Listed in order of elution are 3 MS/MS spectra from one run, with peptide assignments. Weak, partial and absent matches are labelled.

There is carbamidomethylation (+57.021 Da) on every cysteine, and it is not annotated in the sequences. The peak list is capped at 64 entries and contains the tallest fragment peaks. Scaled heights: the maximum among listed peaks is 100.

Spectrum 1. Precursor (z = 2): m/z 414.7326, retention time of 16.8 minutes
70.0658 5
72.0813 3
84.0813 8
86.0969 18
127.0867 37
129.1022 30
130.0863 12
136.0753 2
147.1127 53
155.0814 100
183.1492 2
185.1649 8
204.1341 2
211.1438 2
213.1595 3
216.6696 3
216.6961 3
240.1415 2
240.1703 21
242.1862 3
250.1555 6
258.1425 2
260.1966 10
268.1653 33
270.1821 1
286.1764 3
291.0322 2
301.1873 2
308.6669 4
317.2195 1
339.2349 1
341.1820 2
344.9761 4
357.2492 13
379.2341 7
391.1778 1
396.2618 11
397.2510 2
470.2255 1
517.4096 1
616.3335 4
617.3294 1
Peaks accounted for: nothing assigned
Top hit: unassigned

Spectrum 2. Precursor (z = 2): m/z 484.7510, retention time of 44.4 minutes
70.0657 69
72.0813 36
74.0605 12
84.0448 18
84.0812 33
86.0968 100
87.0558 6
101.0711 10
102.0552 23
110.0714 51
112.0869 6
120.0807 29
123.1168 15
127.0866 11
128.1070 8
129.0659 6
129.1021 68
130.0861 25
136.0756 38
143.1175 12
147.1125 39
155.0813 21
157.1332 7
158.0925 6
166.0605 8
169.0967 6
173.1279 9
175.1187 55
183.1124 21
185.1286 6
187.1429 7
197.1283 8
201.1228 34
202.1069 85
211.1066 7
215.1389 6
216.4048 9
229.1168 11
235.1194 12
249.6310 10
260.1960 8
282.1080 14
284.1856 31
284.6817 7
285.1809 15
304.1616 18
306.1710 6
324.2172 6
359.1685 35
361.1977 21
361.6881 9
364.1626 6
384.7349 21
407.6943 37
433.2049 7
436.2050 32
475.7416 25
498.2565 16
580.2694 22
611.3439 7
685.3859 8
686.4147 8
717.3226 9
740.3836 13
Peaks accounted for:
175.1187,y1 +R
361.1977,y2 +W
498.2565,y3 +H
611.3439,y4 +L
306.1710,y4 2+
740.3836,y5 +E
229.1168,b2 +EV
158.0925,y1-NH3
361.6881,y5-H2O 2+
211.1066,b2-H2O
102.0552,a1
201.1228,a2
475.7416,precursor-H2O 2+
72.0813,imm. V
84.0448,imm. E-H2O
86.0968,imm. L/I
110.0714,imm. H
112.0869,imm. R-NH3
Top hit: EVELHWR
Certainty: fair

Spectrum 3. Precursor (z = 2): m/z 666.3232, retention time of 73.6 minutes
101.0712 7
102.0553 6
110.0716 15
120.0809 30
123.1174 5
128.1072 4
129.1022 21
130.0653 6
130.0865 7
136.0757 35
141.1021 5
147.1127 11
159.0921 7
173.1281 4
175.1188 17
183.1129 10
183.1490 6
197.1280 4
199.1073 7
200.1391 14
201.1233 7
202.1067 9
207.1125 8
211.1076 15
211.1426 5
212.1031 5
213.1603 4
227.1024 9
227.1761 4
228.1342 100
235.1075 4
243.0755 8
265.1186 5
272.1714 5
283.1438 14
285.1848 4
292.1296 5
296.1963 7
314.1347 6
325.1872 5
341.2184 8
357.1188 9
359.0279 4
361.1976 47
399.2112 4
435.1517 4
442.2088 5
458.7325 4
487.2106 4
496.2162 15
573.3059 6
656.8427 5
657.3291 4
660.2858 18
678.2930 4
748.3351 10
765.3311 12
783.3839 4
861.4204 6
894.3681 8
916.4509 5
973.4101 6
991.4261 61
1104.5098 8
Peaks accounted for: nothing assigned
Top hit: unidentified

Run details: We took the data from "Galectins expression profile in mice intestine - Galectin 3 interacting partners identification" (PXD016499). The sample comes from Mus musculus. Conditions of this sample: strain: C57BL/6; material: jejunum enterocytes. Enzyme used for proteolysis: trypsin. The spectra were recorded with HCD fragmentation.